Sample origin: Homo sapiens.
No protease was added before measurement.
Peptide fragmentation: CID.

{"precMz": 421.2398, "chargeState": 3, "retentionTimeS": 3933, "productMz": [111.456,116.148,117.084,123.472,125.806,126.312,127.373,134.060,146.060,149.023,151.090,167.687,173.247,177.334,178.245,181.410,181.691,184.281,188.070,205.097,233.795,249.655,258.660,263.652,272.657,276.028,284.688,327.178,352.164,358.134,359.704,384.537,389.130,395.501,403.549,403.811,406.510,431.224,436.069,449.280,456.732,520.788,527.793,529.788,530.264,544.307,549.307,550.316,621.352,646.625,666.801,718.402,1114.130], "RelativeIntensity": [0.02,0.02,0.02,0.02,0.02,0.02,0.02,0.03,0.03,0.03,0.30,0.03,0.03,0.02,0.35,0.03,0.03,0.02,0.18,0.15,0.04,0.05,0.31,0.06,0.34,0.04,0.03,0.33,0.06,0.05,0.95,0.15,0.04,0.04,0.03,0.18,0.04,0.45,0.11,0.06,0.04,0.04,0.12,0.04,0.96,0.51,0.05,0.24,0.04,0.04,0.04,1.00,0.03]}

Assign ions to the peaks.
718.40 = y5, 359.70 = y5(2+), 544.31 = b5, 431.22 = b4, 272.66 = b5(2+), 205.10 = y1, 263.65 = b5-H2O(2+), 352.16 = y2, 621.35 = y4

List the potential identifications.
#1 KTNSLPLRFW (very high)

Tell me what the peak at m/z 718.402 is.
The ion y5 gives the peak at m/z 718.402; it corresponds to the last 5 residues (PLRFW), charge 1+.

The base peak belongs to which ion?
The m/z 718.402 peak is y5, meaning the last 5 residues (PLRFW), charge 1+.